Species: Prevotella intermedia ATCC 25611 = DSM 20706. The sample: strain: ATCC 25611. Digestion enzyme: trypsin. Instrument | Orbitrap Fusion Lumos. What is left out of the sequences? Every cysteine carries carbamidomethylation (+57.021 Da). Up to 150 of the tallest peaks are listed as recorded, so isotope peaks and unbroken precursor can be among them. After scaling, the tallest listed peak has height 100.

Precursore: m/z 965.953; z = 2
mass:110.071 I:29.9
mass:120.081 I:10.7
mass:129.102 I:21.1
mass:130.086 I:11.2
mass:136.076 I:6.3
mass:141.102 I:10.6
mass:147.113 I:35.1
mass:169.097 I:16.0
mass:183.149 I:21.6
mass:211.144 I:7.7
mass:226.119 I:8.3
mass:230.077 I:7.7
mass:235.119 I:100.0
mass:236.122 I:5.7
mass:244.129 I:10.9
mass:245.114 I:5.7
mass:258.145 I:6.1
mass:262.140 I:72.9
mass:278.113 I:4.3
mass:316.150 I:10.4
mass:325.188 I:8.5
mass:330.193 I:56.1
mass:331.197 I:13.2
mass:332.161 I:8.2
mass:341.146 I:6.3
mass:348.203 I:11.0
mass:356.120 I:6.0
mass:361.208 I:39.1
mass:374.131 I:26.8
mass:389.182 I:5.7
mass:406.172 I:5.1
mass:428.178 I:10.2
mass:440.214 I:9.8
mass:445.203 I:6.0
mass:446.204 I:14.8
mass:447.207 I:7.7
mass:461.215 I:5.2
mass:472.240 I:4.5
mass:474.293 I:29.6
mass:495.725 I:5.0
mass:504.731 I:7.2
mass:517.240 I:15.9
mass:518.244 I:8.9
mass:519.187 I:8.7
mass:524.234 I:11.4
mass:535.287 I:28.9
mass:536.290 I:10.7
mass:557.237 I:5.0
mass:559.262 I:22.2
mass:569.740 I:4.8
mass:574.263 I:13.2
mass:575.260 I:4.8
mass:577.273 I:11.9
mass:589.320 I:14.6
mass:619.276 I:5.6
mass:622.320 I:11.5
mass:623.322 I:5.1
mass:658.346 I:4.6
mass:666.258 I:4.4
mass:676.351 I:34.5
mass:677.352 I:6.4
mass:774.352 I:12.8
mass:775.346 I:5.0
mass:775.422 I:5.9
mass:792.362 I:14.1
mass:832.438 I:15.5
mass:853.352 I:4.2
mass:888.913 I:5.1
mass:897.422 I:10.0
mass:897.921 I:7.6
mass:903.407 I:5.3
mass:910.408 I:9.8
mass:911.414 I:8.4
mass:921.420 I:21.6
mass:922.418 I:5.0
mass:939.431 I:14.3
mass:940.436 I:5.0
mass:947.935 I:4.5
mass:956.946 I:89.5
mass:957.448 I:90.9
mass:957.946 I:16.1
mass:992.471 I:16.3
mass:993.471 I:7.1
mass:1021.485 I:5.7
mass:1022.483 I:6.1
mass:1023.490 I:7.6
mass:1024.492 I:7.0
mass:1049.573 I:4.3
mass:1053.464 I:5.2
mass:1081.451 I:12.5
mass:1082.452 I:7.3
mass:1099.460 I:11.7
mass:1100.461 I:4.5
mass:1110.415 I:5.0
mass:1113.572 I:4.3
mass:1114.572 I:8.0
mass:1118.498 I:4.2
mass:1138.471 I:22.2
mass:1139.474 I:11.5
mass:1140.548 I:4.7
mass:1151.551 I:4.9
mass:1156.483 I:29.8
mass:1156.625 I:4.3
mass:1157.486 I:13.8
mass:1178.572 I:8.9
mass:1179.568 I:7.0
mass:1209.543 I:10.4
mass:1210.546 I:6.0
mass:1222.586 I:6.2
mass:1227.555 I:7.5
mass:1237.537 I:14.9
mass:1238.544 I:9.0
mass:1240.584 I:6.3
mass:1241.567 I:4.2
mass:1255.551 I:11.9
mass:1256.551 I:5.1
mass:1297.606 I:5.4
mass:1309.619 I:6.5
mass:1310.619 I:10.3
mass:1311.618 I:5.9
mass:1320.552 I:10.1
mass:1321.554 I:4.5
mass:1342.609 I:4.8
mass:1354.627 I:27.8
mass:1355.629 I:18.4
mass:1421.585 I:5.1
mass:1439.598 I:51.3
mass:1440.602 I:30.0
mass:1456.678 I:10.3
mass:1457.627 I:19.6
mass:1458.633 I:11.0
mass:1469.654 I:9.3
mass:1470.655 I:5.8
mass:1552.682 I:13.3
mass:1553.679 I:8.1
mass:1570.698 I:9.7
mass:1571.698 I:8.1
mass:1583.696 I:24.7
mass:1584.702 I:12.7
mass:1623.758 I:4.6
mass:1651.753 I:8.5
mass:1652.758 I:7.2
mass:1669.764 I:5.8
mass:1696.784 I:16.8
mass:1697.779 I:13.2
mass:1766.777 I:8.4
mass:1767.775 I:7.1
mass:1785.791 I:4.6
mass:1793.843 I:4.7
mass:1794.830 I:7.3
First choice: HPINDGGTFCGVSDLVDK [99%]
Calculated monoisotopic mass: 1929.8891 Da
Bonds covered: 17 of 17
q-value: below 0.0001
Neutral mass: 1929.891 Da
Residues whose order the peaks leave open: none
Assigned peaks: b2 = 235.119; parent-H2O++ isotope = 957.448; parent-H2O++ = 956.946; y2 = 262.140; b3-H2O = 330.193; b14-H2O = 1439.598; y3 = 361.208; y1 = 147.113; y6 = 676.351; b14-H2O isotope = 1440.602; immonium H = 110.071; b11 = 1156.483; y4 = 474.293; y13 = 1354.627; y15 = 1583.696; b5-H2O = 559.262; b11-H2O = 1138.471; b9-H2O = 921.420; internal-PI-CO = 183.149; y1-H2O = 129.102; y13 isotope = 1355.629; y16 = 1696.784; y9 = 992.471; parent-H2O++ 2nd isotope = 957.946; y8 = 832.438; b12-H2O = 1237.537; y5 = 589.320; b9 = 939.431; b8 = 792.362; b11 isotope = 1157.486; b15-H2O = 1552.682; y16 isotope = 1697.779; b3-H2O isotope = 331.197; b8-H2O = 774.352; y15 isotope = 1584.702; b10-H2O = 1081.451; b12 = 1255.551; b5 = 577.273; b10 = 1099.460; b11-H2O isotope = 1139.474; y1-NH3 = 130.086; b3 = 348.203; y2-H2O = 244.129; immonium F = 120.081; internal-SDL = 316.150; y17++ = 897.422; internal-PIND = 440.214; b15 = 1570.698; y14 = 1469.654; b12-H2O isotope = 1238.544; internal-PIN = 325.188; b16-H2O = 1651.753; b17-H2O = 1766.777; b15 isotope = 1571.698; b15-H2O isotope = 1553.679; internal-PI = 211.144; internal-ND = 230.077; y17++ isotope = 897.921; a12 = 1227.555; b10-H2O isotope = 1082.452; b16-H2O isotope = 1652.758; y9 isotope = 993.471; b17-H2O isotope = 1767.775; y6 isotope = 677.352; y11 = 1240.584; y11-H2O = 1222.586; y7 = 775.422; y14 isotope = 1470.655; b16 = 1669.764; b2 isotope = 236.122; y2-NH3 = 245.114; b12-H2O++ = 619.276; y12 = 1297.606; b9-H2O++ = 461.215; b12 isotope = 1256.551; y17-NH3++ = 888.913; b9 isotope = 940.436; b9-H2O isotope = 922.418; b11-H2O++ = 569.740; y17 = 1793.843; y6-H2O = 658.346; b10 isotope = 1100.461